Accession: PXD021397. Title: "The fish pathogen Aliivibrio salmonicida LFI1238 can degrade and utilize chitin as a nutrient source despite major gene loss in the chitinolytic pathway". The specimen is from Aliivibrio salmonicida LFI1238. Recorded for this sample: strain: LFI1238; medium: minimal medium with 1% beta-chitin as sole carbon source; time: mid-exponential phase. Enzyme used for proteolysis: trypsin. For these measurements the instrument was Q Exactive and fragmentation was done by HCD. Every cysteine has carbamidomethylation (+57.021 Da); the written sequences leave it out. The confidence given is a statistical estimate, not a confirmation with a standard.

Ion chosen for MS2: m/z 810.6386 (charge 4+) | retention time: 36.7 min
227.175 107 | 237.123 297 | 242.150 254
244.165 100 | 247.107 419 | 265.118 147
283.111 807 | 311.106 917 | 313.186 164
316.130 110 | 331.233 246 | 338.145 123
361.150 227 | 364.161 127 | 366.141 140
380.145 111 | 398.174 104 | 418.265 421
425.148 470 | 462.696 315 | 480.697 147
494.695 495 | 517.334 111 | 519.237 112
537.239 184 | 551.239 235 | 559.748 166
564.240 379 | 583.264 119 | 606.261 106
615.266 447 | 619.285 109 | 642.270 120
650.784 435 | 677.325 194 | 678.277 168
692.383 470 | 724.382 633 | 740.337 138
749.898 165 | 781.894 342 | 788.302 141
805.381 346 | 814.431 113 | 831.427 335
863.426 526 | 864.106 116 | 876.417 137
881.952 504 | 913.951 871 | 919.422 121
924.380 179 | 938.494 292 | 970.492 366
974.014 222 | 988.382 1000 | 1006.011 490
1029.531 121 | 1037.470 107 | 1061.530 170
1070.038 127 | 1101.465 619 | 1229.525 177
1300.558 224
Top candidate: M(ox)YNPEHAEIQALTYDGVQDRDLM(ox)VSIAK
Conf.: 0.99
Competing matches: none close
PTMs: oxidation on M1 and oxidation on M23; Calculated mass: 3238.5275 Da; Share of listed intensity explained: 84%; Backbone bonds with an ion: 14 of 27; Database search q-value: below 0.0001; Order not fixed by the main ion series: M1-Y2, P4-H6, A7-E8, G16-M23, I26-K28
Assignments:
227.175 107 <?> | 237.123 297 <internal TY-CO> | 242.150 254 <internal IQ>
244.165 100 <?> | 247.107 419 <b2-CH4SO+> | 265.118 147 <internal TY>
283.111 807 <a2+> | 311.106 917 <b2+> | 313.186 164 <internal IQA>
316.130 110 <?> | 331.233 246 <y3+> | 338.145 123 <internal EHA>
361.150 227 <b3-CH4SO+> | 364.161 127 <internal PEH> | 366.141 140 <?>
380.145 111 <internal TYD> | 398.174 104 <?> | 418.265 421 <y4+>
425.148 470 <b3+> | 462.696 315 <?> | 480.697 147 <?>
494.695 495 <b8++> | 517.334 111 <y5+> | 519.237 112 <?>
537.239 184 <?> | 551.239 235 <b9++> | 559.748 166 <?>
564.240 379 <internal PEHAE> | 583.264 119 <?> | 606.261 106 <b10-H2O++>
615.266 447 <b10++> | 619.285 109 <?> | 642.270 120 <b11-NH3++>
650.784 435 <b11++> | 677.325 194 <internal PEHAEI> | 678.277 168 <?>
692.383 470 <y13-CH4SO++> | 724.382 633 <y13++> | 740.337 138 <?>
749.898 165 <y14-CH4SO++> | 781.894 342 <y14++> | 788.302 141 <b6+>
805.381 346 <?> | 814.431 113 <?> | 831.427 335 <y15-CH4SO++>
863.426 526 <y15++> | 864.106 116 <?> | 876.417 137 <?>
881.952 504 <y16-CH4SO++> | 913.951 871 <y16++> | 919.422 121 <?>
924.380 179 <b8-CH4SO+> | 938.494 292 <y17-CH4SO++> | 970.492 366 <y17++>
974.014 222 <y18-CH4SO++> | 988.382 1000 <b8+> | 1006.011 490 <y18++>
1029.531 121 <?> | 1037.470 107 <b9-CH4SO+> | 1061.530 170 <y19-NH3++>
1070.038 127 <y19++> | 1101.465 619 <b9+> | 1229.525 177 <b10+>
1300.558 224 <b11+>